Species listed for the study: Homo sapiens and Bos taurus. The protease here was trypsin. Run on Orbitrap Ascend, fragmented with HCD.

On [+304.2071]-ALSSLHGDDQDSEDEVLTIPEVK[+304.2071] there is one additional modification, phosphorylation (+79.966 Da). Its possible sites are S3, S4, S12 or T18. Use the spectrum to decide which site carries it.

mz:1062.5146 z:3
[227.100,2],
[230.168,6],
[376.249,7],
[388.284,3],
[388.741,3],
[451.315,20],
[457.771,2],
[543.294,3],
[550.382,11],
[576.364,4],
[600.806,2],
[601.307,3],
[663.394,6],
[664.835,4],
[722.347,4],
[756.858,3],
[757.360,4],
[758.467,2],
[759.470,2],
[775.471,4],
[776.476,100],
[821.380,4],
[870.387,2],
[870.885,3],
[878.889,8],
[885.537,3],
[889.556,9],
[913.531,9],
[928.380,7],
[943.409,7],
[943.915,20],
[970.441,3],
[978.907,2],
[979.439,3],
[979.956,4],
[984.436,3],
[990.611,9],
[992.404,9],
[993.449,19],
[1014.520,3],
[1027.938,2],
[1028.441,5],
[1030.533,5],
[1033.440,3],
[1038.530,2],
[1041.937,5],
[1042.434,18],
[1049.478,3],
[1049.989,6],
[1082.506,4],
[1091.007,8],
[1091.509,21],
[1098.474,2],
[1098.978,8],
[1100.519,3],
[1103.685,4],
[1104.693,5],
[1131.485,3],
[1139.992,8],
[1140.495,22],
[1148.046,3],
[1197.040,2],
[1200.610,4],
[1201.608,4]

Putting the modification on S12 matches y6 at 990.611, b15²⁺ at 992.404 and b16²⁺ at 1041.937; putting it on T18 does not. The evidence from b4 at 663.394, b11²⁺ at 722.347 and b6 at 913.531 fits S12 and not S4. Fits S12, not S3: b4 at 663.394, b11²⁺ at 722.347 and b6 at 913.531. The modification is located at S12, i.e. [+304.2071]-ALSSLHGDDQDS[+79.9663]EDEVLTIPEVK[+304.2071].

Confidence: 99%
Interpreted peaks: 451.315 -> y1 +K[+304.2071]; 550.382 -> y2 +V; 388.741 -> y4²⁺ +PE; 889.556 -> y5 +I; 990.611 -> y6 +T; 1103.685 -> y7 +L; 376.249 -> b1 +[+304.2071]-A; 576.364 -> b3 +LS; 663.394 -> b4 +S; 776.476 -> b5 +L; 913.531 -> b6 +H; 543.294 -> b8²⁺ +GD; 1200.610 -> b9 +D; 600.806 -> b9²⁺; 664.835 -> b10²⁺ +Q; 722.347 -> b11²⁺ +D; 992.404 -> b15²⁺; 1041.937 -> b16²⁺ +V; 1098.474 -> b17²⁺ +L; 758.467 -> b5-H2O; 756.858 -> b12-H3PO4²⁺; 821.380 -> b13-H3PO4²⁺; 878.889 -> b14-H3PO4²⁺; 943.409 -> b15-H3PO4²⁺; 1049.478 -> b17-H3PO4²⁺; 1139.992 -> b18-H2O²⁺; 1140.495 -> b18-NH3²⁺; 1197.040 -> b19-NH3²⁺; 885.537 -> a6; 227.100 -> internal PE; 601.307 -> b9²⁺ isotope; 757.360 -> b12-H3PO4²⁺ isotope; 1104.693 -> y7 isotope; 1201.608 -> b9 isotope